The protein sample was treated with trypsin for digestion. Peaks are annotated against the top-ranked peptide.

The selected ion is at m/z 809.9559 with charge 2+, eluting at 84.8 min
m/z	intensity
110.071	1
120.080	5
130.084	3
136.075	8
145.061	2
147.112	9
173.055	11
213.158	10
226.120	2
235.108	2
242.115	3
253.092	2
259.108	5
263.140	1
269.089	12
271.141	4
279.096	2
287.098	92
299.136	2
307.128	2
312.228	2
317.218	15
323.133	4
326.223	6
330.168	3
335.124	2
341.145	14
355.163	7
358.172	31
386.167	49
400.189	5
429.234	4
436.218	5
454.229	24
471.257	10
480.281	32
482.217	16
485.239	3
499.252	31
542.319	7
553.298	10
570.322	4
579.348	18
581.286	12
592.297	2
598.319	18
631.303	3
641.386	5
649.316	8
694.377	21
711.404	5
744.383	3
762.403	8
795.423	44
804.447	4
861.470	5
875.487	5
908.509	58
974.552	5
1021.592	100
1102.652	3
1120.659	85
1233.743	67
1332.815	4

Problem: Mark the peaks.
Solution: 147.112 = y1+ +K, 317.218 = y3+ +GI, 480.281 = y4+ +Y, 579.348 = y5+ +V, 694.377 = y6+ +D, 795.423 = y7+ +T, 908.509 = y8+ +L, 1021.592 = y9+ +I, 1120.659 = y10+ +V, 1233.743 = y11+ +L, 1332.815 = y12+ +V, 173.055 = b2+ +DG, 287.098 = b3+ +N, 386.167 = b4+ +V, 499.252 = b5+ +L, 598.319 = b6+ +V, 711.404 = b7+ +I, 1102.652 = y10-H2O+, 269.089 = b3-H2O+, 581.286 = b6-NH3+, 145.061 = a2+, 358.172 = a4+, 471.257 = a5+, 570.322 = a6+, 213.158 = internal VL, 263.140 = internal VY, 271.141 = internal GNV, 312.228 = internal VLV, 330.168 = internal LTD, 429.234 = internal LTDV, 136.075 = imm(Y)

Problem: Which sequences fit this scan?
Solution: DGNVLVILTDVYGIK
Estimated confidence: 99%